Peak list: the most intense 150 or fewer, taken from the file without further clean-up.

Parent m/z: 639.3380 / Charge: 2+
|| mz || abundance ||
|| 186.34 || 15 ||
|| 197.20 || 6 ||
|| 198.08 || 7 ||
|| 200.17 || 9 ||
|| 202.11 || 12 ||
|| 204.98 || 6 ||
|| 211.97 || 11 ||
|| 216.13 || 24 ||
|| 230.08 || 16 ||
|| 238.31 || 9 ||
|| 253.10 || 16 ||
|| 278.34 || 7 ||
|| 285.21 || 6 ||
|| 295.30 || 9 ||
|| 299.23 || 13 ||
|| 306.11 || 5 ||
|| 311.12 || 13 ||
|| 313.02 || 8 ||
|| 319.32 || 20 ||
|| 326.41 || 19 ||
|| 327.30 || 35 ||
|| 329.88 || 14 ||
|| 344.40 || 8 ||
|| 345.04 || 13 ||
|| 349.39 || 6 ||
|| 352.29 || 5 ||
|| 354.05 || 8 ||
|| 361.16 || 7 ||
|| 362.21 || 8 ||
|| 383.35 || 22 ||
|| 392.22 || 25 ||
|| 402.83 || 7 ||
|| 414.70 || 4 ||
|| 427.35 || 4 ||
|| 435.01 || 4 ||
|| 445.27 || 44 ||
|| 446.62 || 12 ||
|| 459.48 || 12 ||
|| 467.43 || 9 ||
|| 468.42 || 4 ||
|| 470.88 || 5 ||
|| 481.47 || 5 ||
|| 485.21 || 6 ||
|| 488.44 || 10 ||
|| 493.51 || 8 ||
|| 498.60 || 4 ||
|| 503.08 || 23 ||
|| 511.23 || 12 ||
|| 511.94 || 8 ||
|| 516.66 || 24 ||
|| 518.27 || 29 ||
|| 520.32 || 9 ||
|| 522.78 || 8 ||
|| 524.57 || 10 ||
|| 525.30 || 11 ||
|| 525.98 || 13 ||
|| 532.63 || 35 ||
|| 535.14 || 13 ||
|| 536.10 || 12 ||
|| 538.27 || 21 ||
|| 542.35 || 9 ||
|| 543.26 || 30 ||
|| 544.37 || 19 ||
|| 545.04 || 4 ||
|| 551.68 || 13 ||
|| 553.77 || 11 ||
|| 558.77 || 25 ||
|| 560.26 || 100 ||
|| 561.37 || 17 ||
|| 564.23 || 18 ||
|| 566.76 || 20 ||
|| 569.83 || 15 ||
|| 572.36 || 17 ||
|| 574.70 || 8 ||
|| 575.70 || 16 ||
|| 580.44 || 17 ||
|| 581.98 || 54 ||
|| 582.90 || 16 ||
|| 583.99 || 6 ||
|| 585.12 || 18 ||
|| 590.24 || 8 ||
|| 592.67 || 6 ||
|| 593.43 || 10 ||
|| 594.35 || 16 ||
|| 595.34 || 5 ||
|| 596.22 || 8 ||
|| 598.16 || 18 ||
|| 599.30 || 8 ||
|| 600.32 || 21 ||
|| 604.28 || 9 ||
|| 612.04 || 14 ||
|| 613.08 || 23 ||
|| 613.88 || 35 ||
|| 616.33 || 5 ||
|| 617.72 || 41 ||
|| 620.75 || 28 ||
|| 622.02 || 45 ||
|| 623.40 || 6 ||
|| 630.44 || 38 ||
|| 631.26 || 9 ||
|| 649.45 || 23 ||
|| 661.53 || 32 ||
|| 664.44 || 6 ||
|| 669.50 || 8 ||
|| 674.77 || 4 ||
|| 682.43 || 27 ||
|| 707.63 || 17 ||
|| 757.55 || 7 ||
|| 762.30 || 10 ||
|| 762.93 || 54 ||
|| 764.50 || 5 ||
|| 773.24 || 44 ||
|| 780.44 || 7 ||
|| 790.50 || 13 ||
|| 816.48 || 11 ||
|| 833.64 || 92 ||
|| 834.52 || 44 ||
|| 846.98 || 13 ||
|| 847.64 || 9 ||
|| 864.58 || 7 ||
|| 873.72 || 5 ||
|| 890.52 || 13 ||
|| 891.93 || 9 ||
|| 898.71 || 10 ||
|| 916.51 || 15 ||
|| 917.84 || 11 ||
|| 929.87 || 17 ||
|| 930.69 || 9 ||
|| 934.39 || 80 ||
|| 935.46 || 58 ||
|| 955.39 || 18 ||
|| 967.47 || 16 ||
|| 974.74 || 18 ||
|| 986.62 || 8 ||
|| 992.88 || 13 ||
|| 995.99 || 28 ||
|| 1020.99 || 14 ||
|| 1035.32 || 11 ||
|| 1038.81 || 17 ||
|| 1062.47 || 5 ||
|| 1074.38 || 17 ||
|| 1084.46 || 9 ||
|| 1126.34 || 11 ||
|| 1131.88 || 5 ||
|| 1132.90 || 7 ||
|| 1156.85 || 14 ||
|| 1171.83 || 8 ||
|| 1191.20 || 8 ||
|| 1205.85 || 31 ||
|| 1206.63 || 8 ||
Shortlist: {"[Carbamidomethyl]-SAKTATTGPGTTK": 0.75}
Precursor neutral mass: 1276.661 Da
Peak identities: 216.13: b2 | 326.41: b3-H2O | 327.30: b3-NH3 | 344.40: b3 | 349.39: y3 | 427.35: b4-H2O | 445.27: b4 | 488.44: a5 | 498.60: b5-H2O | 560.26: y6 | 561.37: y6 isotope | 617.72: b6 | 630.44: prec-H2O++ | 661.53: y7 | 757.55: b8-H2O | 833.64: y9 | 834.52: y9 isotope | 934.39: y10 | 935.46: y10 isotope | 1131.88: b12

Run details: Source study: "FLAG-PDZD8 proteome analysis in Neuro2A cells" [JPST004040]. The sample under study is from Mus musculus. Anti-FLAG immunopurification from whole cell extracts, SDS-PAGE with silver staining, in-gel digestion, shotgun LC-MS/MS on an LTQ Orbitrap. Conditions of this sample: strain: Neuro2A; material: cells; extract: anti-FLAG immunoprecipitate, SDS-PAGE gel. Proteins were subjected to digestion with trypsin. MS/MS acquired on LTQ Orbitrap. Low-resolution MS/MS; allow 0.5 m/z on fragment masses.